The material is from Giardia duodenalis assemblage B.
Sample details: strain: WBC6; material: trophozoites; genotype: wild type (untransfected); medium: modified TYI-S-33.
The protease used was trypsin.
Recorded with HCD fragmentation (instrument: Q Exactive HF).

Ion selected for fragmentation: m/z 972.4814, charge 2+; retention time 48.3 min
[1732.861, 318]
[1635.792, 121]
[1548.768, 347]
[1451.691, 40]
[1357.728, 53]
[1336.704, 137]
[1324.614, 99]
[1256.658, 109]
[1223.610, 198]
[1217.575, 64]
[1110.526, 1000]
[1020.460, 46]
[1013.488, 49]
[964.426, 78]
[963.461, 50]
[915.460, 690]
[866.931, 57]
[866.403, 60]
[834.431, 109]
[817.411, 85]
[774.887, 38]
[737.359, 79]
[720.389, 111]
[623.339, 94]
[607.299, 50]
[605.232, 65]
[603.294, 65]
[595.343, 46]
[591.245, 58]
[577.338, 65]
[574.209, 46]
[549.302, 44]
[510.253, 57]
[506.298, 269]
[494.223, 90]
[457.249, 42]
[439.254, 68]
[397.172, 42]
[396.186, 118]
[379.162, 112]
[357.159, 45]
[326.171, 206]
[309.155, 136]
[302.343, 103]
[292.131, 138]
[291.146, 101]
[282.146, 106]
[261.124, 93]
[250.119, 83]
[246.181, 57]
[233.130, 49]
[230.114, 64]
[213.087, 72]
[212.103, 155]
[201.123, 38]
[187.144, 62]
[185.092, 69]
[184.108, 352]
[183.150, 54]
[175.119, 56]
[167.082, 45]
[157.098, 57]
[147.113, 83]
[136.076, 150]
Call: NPPSPDLLPFEC[Carbamidomethyl]APYVK
Match probability: 0.99
Modifications: carbamidomethylation on C12; Monoisotopic mass: 1942.9499 Da; Mass error: -0.8 ppm; Stretches of unproven order: P5-D6, P14-Y15
Ion assignments: 136.076 [immonium Y], 147.113 [y1], 157.098 [internal-PS-CO], 167.082 [internal-PS-H2O], 184.108 [a2], 185.092 [internal-PS], 212.103 [b2], 213.087 [internal-PD], 233.130 [internal-PY-CO], 246.181 [y2], 261.124 [internal-PY], 282.146 [internal-PPS], 291.146 [b3-H2O], 292.131 [b3-NH3], 309.155 [b3], 326.171 [internal-PDL], 379.162 [b4-NH3], 396.186 [b4], 397.172 [internal-PSPD], 439.254 [internal-PDLL], 494.223 [internal-PPSPD], 506.298 [y4], 510.253 [internal-PSPDL], 577.338 [y5], 591.245 [b6-NH3], 603.294 [y10-H2O(2+)], 623.339 [internal-PSPDLL], 737.359 [y6], 774.887 [y13(2+)], 817.411 [b8-NH3], 834.431 [b8], 866.403 [y7], 866.931 [y15(2+)], 915.460 [y16(2+)], 963.461 [precursor-H2O(2+)], 1013.488 [y8], 1110.526 [y9], 1223.610 [y10], 1336.704 [y11], 1548.768 [y13], 1635.792 [y14], 1732.861 [y15]